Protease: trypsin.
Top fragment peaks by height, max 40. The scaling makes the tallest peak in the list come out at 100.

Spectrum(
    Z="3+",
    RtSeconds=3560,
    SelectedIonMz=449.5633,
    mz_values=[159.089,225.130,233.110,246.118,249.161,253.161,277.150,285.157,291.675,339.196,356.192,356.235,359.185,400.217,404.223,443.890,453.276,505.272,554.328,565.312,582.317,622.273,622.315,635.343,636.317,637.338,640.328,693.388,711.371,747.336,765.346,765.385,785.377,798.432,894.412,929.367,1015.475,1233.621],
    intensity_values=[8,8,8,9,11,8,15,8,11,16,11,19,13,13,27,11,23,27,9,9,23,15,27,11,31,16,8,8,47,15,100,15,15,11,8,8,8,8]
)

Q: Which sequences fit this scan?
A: KINPEEMTAWK
Confidence in the match: firm

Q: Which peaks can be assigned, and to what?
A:
y3: 404.223
y4: 505.272
y5: 636.317
y6: 765.346
y7: 894.412
b3: 356.235
b4: 453.276
b5: 582.317
b6: 711.371
b6^2+: 356.192
y6-18: 747.336
b3-17: 339.196
a5: 554.328
p-17^3+: 443.890
imm(W): 159.089